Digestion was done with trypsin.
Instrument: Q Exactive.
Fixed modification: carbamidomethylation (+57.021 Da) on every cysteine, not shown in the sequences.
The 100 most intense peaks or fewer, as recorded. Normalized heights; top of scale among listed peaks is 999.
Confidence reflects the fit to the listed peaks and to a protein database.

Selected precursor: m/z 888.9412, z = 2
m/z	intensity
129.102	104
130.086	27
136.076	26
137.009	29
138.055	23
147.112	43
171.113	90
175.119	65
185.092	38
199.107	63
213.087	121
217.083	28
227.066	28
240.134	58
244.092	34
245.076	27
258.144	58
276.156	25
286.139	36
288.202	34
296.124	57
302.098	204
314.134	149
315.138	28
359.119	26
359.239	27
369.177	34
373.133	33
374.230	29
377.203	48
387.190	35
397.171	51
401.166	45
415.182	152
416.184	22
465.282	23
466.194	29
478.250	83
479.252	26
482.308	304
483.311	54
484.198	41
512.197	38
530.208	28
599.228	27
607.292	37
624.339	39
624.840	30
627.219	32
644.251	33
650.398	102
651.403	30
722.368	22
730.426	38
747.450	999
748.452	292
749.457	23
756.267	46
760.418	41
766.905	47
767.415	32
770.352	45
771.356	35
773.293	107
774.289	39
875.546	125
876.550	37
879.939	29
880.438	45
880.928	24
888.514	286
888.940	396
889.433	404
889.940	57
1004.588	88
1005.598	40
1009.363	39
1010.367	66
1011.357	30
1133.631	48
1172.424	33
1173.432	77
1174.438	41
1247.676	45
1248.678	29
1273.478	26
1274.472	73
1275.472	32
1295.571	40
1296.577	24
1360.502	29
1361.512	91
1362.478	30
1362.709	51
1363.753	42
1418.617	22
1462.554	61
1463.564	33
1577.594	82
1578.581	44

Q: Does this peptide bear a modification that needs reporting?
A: Reportable modification: yes; acetylation on the N-terminus.

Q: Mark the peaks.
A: y(1) +R = 175.119; y(2) +L = 288.202; y(4) +PP = 482.308; y(6) +PA = 650.398; y(7) +P = 747.450; y(8) +K = 875.546; y(9) +E = 1004.588; y(10) +E = 1133.631; y(11) +N = 1247.676; y(11) 2+ = 624.339; y(12) +D = 1362.709; y(14) 2+ +GL = 766.905; b(2) +[Acetyl]-SD = 245.076; b(3) +G = 302.098; b(4) +L = 415.182; b(5) +D = 530.208; b(6) +N = 644.251; b(7) +E = 773.293; b(12) = 1295.571; y(4)-NH3 = 465.282; y(7)-NH3 = 730.426; b(2)-H2O = 227.066; b(4)-H2O = 397.171; b(5)-H2O = 512.197; b(6)-NH3 = 627.219; b(7)-NH3 = 756.267; a(2) = 217.083; parent-H2O 2+ = 879.939; parent 2+ = 888.940; int GL = 171.113; int EK-H2O = 240.134; int NE = 244.092; int EK = 258.144; int DGL = 286.139; int DNE = 359.119; int NEE = 373.133; int DGLD = 401.166; b(4) iso1 = 416.184; y(4) iso1 = 483.311; y(11) 2+ iso1 = 624.840; y(6) iso1 = 651.403; y(7) iso1 = 748.452; y(7) iso2 = 749.457; b(7) iso1 = 774.289; y(8) iso1 = 876.550; parent-H2O 2+ iso1 = 880.438; parent 2+ iso1 = 889.433; parent 2+ iso2 = 889.940; y(9) iso1 = 1005.598; y(11) iso1 = 1248.678; b(12) iso1 = 1296.577

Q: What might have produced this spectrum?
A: [Acetyl]-SDGLDNEEKPPAPPLR, 0.99

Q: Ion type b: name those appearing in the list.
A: b2, b3, b4, b5, b6, b7 and b12.

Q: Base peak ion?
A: m/z 747.450 is assigned as y(7), that is, the last 7 residues (PPAPPLR), charge 1+.